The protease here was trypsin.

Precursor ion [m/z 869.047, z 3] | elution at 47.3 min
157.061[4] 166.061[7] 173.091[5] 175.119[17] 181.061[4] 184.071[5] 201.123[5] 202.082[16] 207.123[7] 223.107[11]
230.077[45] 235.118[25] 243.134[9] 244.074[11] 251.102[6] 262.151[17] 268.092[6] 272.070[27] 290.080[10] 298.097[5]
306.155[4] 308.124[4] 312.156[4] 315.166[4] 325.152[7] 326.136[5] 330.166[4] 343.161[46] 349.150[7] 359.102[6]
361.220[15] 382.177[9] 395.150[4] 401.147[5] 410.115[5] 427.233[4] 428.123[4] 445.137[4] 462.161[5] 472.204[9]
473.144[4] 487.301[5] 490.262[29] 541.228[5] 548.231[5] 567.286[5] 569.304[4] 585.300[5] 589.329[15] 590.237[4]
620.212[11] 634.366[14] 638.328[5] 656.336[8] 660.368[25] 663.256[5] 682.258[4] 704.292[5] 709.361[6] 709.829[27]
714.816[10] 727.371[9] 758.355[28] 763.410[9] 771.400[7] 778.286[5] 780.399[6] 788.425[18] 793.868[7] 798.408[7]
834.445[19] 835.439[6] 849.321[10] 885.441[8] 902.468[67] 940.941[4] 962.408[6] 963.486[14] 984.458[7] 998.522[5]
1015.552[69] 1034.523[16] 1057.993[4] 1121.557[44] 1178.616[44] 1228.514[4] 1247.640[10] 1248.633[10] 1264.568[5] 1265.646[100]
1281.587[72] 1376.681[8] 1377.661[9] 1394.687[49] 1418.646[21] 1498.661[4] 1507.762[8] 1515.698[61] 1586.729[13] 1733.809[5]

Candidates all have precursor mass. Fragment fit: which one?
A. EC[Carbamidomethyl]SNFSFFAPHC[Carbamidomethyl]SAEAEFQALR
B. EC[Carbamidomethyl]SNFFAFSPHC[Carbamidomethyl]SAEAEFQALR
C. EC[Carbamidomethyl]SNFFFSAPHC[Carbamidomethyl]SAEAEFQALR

Select A (EC[Carbamidomethyl]SNFSFFAPHC[Carbamidomethyl]SAEAEFQALR).

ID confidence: near certain
Explained peaks: 1281.587: y11, 1515.698: y13, 1121.557: y10, 758.355: y13(2+), 709.829: y12(2+), 272.070: b2-18, 1418.646: y12, 834.445: y7, 175.119: y1, 1034.523: y9, 963.486: y8, 634.366: y5, 1586.729: y14, 620.212: b5-18, 290.080: b2, 763.410: y6, 382.177: int. FSF, 984.458: y17(2+), 793.868: y14(2+), 349.150: int. SNF, 359.102: b3-18, 487.301: y4, 1264.568: y11-17, 1733.809: y15, 473.144: b4-18, 395.150: int. PHC[Carbamidomethyl], 682.258: int. PHC[Carbamidomethyl]SAE, 940.941: y16(2+), 306.155: int. APH, 1057.993: y18(2+), 1498.661: y13-17
Another precursor seems to contribute: NDLESYLNQAVEVSR (2+), giving 230.077: b2, 262.151: y2, 343.161: b3, 361.220: y3, 472.204: b4, 490.262: y4, 589.329: y5, 660.368: y6, 788.425: y7, 902.468: y8, 1015.552: y9, 1178.616: y10, 1265.646: y11, 1394.687: y12